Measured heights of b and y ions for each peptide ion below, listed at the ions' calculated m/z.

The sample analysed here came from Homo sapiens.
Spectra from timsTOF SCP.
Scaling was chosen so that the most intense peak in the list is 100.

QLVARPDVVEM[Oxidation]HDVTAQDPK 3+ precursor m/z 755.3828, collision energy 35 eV
558.2882 92 y(5)
659.3359 78 y(6)
758.4043 79 y(7)
780.4363 100 b(7)
873.4312 87 y(8)
1010.9915 98 b(18)++

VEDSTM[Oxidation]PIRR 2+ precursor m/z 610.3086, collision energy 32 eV
344.1452 87 b(3)
431.1772 65 b(4)
532.2249 96 b(5)
541.3569 72 y(4)
679.2603 54 b(6)
889.3972 100 b(8)

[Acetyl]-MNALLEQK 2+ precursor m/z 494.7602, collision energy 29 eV
275.1714 86 y(2)
288.1013 100 b(2)
359.1384 79 b(3)
517.2980 66 y(4)
630.3821 44 y(5)
815.4622 71 y(7)

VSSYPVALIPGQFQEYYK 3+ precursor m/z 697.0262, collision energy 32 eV
473.2395 71 y(3)
534.2559 83 b(5)
580.2745 100 y(9)++
633.3243 43 b(6)
636.8166 8 y(10)++
817.4454 83 b(8)
877.4091 54 y(6)
930.5295 27 b(9)
1159.5419 65 y(9)
1652.8683 36 y(14)

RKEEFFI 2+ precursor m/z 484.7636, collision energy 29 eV
279.1703 100 y(2)
414.2459 68 b(3)
543.2885 70 b(4)
690.3569 92 b(5)
837.4254 40 b(6)